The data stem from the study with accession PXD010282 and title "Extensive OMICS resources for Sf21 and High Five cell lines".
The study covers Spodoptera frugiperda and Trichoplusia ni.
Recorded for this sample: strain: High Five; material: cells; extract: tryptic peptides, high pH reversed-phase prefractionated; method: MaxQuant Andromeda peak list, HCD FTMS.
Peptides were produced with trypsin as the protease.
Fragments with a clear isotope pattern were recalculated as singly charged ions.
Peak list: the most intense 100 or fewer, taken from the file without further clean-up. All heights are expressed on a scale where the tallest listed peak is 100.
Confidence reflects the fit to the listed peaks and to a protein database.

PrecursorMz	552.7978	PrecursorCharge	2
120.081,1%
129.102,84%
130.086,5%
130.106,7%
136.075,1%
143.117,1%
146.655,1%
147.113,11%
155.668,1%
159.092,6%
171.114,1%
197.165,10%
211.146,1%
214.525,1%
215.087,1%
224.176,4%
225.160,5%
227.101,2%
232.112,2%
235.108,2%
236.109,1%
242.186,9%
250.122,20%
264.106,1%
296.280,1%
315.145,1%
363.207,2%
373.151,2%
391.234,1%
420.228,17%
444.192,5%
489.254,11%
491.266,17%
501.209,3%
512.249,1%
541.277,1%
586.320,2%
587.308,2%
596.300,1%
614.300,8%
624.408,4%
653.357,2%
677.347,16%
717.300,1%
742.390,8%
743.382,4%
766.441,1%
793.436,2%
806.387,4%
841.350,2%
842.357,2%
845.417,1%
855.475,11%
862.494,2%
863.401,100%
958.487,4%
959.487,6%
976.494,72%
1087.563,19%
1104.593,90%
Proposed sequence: KLGEWAGLCK
P(correct): 99%
Modifications: none
Formula: C50H81N13O13S
Calculated mass: 1103.5798 Da
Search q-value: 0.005
Stretches of unproven order: none
Annotation:
- y1-18, 129.102
- y1-17, 130.086
- y1-18 M+1, 130.106
- internal-LG-28, 143.117
- y1, 147.113
- W immonium, 159.092
- internal-LG, 171.114
- b2-18, 224.176
- b2-17, 225.160
- y2-18, 232.112
- b2, 242.186
- y2, 250.122
- internal-WAG, 315.145
- y3, 363.207
- internal-GEW, 373.151
- y4, 420.228
- internal-GEWA, 444.192
- y5, 491.266
- y6, 677.347
- b7, 742.390
- y7, 806.387
- b8, 855.475
- y8, 863.401
- b9, 958.487
- y9, 976.494
- parent, 1104.593